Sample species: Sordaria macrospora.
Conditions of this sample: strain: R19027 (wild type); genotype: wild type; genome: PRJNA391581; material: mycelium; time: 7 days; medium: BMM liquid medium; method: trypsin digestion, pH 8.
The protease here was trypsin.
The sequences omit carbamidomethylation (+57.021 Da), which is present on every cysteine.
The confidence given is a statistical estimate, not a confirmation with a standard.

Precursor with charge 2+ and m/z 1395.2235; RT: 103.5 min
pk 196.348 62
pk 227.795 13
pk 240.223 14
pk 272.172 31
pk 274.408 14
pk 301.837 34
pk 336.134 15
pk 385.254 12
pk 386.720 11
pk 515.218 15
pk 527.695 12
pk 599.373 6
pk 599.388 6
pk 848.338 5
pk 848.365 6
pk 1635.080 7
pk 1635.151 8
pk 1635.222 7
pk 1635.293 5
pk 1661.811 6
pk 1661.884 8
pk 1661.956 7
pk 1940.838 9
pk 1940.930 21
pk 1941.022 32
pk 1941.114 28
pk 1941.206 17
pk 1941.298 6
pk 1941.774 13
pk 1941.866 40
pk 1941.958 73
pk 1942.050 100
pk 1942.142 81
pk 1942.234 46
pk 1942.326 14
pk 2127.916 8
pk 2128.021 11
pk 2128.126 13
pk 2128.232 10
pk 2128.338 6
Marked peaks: 272.172 y2, 385.254 y3, 515.218 b5, 599.388 y5, 848.365 b7, 1942.050 y19, 2128.126 y20
Interpretation: NPESSFWPAITNVATNGYAGLTIIPR, 60%